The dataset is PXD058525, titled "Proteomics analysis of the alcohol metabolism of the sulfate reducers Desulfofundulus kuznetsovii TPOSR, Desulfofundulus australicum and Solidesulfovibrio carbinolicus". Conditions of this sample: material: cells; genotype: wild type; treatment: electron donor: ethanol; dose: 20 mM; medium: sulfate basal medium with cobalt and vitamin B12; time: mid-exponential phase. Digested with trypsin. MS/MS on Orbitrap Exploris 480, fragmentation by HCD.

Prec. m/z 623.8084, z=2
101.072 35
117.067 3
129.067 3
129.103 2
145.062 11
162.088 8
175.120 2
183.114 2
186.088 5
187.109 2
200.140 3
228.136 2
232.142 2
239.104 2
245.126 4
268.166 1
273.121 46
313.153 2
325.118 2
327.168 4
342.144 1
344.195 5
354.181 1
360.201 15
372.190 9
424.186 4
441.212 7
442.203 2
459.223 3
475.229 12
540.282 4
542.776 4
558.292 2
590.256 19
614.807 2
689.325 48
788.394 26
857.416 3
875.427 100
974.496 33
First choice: SGQVSVVDDQGR [0.99]
Modifications: none
Calculated monoisotopic mass: 1245.5949 Da
Precursor error: +5.9 ppm
Intensity explained: 93%
Bonds covered: 10 of 11
Protein match: DNA-directed RNA polymerase subunit beta' (rpoC, A0A4P6HIE3)
Protein positions: 974-985
Precursor neutral mass: 1245.602 Da
Residues the ladder does not order: S1-G2
Annotation: 175.12 y1 | 232.14 y2 | 360.20 y3 | 475.23 y4 | 590.26 y5 | 689.33 y6 | 788.39 y7 | 875.43 y8 | 974.50 y9 | 145.06 b2 | 273.12 b3 | 372.19 b4 | 459.22 b5 | 558.29 b6 | 857.42 y8-H2O | 542.78 y10-H2O^2 | 354.18 b4-H2O | 441.21 b5-H2O | 540.28 b6-H2O | 117.07 a2 | 245.13 a3 | 344.20 a4 | 614.81 p-H2O^2 | 186.09 int(GQ) | 187.11 int(VS) | 200.14 int(QV-CO) | 228.14 int(QV) | 101.07 immonium Q